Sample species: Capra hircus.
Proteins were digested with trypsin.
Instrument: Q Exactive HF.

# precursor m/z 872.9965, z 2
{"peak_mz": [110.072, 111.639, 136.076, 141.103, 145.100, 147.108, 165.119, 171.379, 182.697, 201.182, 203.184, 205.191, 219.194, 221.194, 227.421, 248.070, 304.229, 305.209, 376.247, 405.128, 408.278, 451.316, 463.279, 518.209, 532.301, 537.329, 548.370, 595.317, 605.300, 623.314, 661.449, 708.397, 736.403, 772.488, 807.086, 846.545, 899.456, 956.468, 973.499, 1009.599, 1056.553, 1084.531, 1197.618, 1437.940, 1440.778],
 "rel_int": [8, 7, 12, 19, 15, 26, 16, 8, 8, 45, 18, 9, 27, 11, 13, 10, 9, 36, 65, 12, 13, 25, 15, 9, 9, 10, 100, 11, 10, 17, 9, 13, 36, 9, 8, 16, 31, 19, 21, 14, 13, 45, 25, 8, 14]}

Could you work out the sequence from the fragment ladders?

Precursor m/z = 872.9965, charge = 2+, neutral mass = 1743.978 Da.

y ions in order from the C-terminus, measured from water plus a proton (19.018):
y1 451.316: +432.298 = K(+304.21)
y2 548.370: +97.054 = P
y3 661.449: +113.079 = L/I
y5 846.545: +185.096 = a gap, perhaps A + N, or G + Q
y6 1009.599: +163.054 = Y
What remains between the final y ion and the whole peptide (MH+)? 735.39 = an open gap

Here is the b series, read from the N-terminus and starting from a proton (1.007):
b1 376.247: +375.240 = A with the terminal +304.21
b2 463.279: +87.032 = S
b3 623.314: +160.035 = C(+57.02)
b4 736.403: +113.089 = L/I
b5 899.456: +163.053 = Y
b6 956.468: +57.012 = G
b7 1084.531: +128.063 = Q
b8 1197.618: +113.087 = L/I
From the final b ion to the full peptide (MH+, water subtracted): 529.36 = a gap, perhaps K(+304.21) + P

Match = [iTRAQ8plex]-ASC[Carbamidomethyl]LYGQLPK[iTRAQ8plex], mass (calc.) = 1743.980 Da. The masses do not tell L from I, so that choice is not read from the ladders.

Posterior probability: 99%
Annotated peaks: imm(Y) at 136.076 | internal SC[Carbamidomethyl] at 248.070 | cleaved tag at 305.209 | b(1)+ at 376.247 | y(1)+ at 451.316 | b(2)+ at 463.279 | y(2)+ at 548.370 | a(3)+ at 595.317 | b(3)-H2O+ at 605.300 | b(3)+ at 623.314 | y(3)+ at 661.449 | a(4)+ at 708.397 | b(4)+ at 736.403 | y(4)-NH3+ at 772.488 | y(5)+ at 846.545 | b(5)+ at 899.456 | b(6)+ at 956.468 | y(6)+ at 1009.599 | b(7)+ at 1084.531 | b(8)+ at 1197.618